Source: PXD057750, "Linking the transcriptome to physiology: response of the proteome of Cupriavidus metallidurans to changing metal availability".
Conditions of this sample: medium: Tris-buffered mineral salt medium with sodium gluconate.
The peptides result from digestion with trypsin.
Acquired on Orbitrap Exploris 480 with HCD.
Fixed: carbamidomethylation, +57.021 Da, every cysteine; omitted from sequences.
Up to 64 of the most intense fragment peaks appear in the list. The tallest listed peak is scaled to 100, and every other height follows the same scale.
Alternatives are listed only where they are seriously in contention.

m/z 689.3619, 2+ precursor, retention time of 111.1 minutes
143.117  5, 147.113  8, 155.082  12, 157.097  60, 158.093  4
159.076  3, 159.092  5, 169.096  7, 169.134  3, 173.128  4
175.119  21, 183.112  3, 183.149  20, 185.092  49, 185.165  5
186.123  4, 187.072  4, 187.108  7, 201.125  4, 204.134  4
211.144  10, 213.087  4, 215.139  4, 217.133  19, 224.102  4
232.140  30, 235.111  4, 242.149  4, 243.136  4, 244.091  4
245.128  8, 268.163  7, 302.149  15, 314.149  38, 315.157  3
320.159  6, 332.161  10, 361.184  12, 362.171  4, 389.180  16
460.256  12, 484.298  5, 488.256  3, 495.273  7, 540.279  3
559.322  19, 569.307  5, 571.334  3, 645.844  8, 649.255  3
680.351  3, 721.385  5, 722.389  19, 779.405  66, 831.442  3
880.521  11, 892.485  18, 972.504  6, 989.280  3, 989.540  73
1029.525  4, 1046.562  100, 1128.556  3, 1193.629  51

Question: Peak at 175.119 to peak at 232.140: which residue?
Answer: The gap equals 57.021 and corresponds to glycine (G), which has a residue mass of 57.021.

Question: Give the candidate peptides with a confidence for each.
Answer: SPFGPLGYVVEGR
How sure: 99%

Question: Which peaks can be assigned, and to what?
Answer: {"175.119": "y_1 +R", "232.140": "y_2 +G", "361.184": "y_3 +E", "460.256": "y_4 +V", "559.322": "y_5 +V", "722.389": "y_6 +Y", "779.405": "y_7 +G", "892.485": "y_8 +L", "989.540": "y_9 +P", "495.273": "y_9(2+)", "1046.562": "y_10 +G", "1193.629": "y_11 +F", "645.844": "y_12(2+) +P", "185.092": "b_2 +SP", "332.161": "b_3 +F", "389.180": "b_4 +G", "158.093": "y_1-NH3", "972.504": "y_9-NH3", "1029.525": "y_10-NH3", "314.149": "b_3-H2O", "157.097": "a_2", "680.351": "precursor-H2O(2+)", "155.082": "internal-GP", "159.076": "internal-EG-CO", "183.149": "internal-PL-CO", "187.072": "internal-EG", "211.144": "internal-PL", "217.133": "internal-PF-CO", "245.128": "internal-PF", "268.163": "internal-GPL", "302.149": "internal-PFG", "320.159": "internal-GYV", "569.307": "internal-PFGPLG"}